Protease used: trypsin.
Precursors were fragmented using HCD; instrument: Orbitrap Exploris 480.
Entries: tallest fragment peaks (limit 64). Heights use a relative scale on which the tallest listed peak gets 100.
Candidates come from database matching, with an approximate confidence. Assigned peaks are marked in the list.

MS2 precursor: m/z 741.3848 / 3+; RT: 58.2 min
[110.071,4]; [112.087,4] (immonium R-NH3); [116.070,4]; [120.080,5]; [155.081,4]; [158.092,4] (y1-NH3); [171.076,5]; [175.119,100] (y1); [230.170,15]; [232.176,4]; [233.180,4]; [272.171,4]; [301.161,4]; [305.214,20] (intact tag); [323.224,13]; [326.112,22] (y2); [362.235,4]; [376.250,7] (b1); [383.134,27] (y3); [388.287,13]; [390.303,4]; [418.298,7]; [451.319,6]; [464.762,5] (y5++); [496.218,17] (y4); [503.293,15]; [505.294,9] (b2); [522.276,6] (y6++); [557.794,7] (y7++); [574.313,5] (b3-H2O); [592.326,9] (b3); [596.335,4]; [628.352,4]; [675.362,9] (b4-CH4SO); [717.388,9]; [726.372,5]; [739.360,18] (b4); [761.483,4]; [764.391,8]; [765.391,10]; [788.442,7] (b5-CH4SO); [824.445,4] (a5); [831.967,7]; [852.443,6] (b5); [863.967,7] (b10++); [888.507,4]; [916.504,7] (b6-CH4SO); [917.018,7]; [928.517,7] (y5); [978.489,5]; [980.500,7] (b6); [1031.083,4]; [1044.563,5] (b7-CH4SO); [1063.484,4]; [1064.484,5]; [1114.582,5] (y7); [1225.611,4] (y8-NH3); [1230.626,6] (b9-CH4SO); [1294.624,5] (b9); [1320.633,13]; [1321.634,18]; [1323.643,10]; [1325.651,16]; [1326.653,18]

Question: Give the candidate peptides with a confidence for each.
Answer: (tmtpro)-AESM(ox)LQQADK(tmtpro)LGC(triox)R (good, 90%)

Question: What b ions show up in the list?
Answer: b1, b2, b3, b4, b5, b6, b9 and b10.

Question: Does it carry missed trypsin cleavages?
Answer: The number of missed sites is 1: after K10.

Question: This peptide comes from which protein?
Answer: Plastin-3 (PLS3, P13797), residues 337 to 350.